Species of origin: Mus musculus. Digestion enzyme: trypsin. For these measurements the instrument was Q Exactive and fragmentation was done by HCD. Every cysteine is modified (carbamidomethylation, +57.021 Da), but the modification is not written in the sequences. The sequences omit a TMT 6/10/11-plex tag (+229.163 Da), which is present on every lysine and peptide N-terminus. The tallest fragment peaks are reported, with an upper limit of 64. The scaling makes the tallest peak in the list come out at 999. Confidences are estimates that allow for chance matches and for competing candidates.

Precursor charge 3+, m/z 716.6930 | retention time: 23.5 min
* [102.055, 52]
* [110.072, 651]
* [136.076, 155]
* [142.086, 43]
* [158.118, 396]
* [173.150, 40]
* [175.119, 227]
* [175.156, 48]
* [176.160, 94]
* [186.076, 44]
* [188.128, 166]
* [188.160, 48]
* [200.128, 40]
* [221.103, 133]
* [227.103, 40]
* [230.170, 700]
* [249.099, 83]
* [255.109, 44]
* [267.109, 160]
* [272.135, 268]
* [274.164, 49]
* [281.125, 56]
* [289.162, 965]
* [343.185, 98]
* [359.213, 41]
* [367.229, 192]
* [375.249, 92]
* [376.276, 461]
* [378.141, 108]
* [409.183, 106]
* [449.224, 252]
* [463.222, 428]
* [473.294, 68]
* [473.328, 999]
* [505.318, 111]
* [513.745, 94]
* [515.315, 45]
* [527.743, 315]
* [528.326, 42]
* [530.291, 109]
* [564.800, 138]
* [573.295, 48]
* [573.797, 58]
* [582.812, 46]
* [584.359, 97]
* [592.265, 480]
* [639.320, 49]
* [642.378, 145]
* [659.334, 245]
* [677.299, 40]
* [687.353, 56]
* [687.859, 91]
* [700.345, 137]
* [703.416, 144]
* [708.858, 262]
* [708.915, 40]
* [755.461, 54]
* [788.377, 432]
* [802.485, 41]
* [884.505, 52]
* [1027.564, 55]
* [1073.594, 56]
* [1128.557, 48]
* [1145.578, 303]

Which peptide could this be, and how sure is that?
#1 HYEEHEEYVTEPK	0.99

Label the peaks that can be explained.
y_1 at 376.276; y_2 at 473.328; y_4 at 703.416; y_5 at 802.485; b_1 at 367.229; b_2 at 530.291; b_3 at 659.334; b_4 at 788.377; b_5(2+) at 463.222; b_6(2+) at 527.743; b_7(2+) at 592.265; y_3-18 at 584.359; int. EP at 227.103; int. EH-18 at 249.099; int. EH at 267.109; Imm-E at 102.055; Imm-H at 110.072; Imm-Y at 136.076; tag ion at 230.170

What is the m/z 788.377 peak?
m/z 788.377 corresponds to b_4, i.e. the first 4 residues (HYEE), charge 1+.